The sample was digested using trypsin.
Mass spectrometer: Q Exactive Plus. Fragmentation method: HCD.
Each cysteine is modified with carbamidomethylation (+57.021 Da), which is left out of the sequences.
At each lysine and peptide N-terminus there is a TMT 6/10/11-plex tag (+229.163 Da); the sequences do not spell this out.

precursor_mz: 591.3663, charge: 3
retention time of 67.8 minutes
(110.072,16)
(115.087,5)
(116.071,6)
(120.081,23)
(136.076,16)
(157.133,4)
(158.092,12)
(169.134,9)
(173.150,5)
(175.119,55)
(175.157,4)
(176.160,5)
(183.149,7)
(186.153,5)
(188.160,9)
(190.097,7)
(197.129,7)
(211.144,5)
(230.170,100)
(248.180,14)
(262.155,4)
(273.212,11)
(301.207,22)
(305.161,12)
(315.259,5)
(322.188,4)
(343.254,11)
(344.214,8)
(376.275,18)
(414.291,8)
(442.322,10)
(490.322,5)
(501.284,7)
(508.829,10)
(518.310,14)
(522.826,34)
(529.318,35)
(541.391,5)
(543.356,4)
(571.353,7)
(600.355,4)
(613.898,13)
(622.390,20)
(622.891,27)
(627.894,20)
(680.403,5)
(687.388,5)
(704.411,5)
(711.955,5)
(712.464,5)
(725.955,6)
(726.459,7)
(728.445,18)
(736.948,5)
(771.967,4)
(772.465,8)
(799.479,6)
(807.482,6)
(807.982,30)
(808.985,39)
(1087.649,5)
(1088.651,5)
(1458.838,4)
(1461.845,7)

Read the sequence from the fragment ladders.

The neutral mass is 1771.077 Da for the 3+ precursor at m/z 591.3663.

Take water plus a proton (19.018) as the start and read the y series from the C-terminus:
y1 175.119: +156.101 = R
y2 322.188: +147.069 = F
y4 518.310: +196.122 = a gap that could be P + V
y6 728.445: +210.135 = a gap that could be L/I + P
MH+ - last y ion: 1043.64 = unidentified residues

The b-ion series, read from the N-terminus, with a start of 1.007 (one proton):
b1 301.207: +300.200 = A with the terminal +229.16
b2 414.291: +113.084 = L/I
b3 529.318: +115.027 = D
b4 600.355: +71.037 = A
b5 687.388: +87.033 = S

From b 687.388, y 728.445 and the neutral mass: 357.26 = K(+229.16)

These steps get as far as ALDASK{210.135}{196.122}FR, leaving the gaps open. L is written for L/I.

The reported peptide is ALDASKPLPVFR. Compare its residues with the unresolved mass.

Gap 210.135 -> PL (210.137)
Gap 196.122 -> PV (196.121)
Whole peptide: calculated 1771.076 Da, measured 1771.077.

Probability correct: 99%
Peaks accounted for: 120.081 (imm(F)); 158.092 (y1-NH3); 169.134 (int. PV-CO); 175.119 (y1); 183.149 (int. PL-CO); 197.129 (int. PV); 211.144 (int. PL); 230.170 (intact tag); 273.212 (a1); 301.207 (b1); 305.161 (y2-NH3); 322.188 (y2); 414.291 (b2); 501.284 (y4-NH3); 518.310 (y4); 522.826 (b6^2); 529.318 (b3); 543.356 (y7^2); 571.353 (b7^2); 600.355 (b4); 622.390 (y9^2); 622.891 (y9^2+i); 627.894 (b8^2); 687.388 (b5); 725.955 (b10^2); 726.459 (b10^2+i); 728.445 (y6)